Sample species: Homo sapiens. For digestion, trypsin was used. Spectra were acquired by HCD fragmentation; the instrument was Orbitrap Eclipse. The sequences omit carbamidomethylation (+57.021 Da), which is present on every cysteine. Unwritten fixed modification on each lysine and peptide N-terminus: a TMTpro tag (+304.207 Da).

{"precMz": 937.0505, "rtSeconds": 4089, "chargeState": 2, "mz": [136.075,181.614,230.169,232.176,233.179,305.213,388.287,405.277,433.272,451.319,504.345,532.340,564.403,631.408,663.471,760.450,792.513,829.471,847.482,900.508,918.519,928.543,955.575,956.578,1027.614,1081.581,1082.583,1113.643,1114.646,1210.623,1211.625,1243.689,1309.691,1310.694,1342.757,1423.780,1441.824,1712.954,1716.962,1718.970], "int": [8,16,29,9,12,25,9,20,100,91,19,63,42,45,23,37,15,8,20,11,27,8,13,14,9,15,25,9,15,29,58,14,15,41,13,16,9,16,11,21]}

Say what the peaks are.
  433.272 b1
  451.319 y1
  532.340 b2
  631.408 b3
  564.403 y2
  760.450 b4
  1210.623 b8
  918.519 b6
  305.213 intact tag
  663.471 y3
  847.482 b5
  405.277 a1
  504.345 a2
  792.513 y4
  1081.581 b7
  1309.691 b9
  956.578 y5 iso1
  955.575 y5
  900.508 b6-18
  1113.643 y7
  136.075 imm(Y)
  829.471 b5-18

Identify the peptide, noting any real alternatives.
QVVESAYEVIK
Certainty: firm, 99%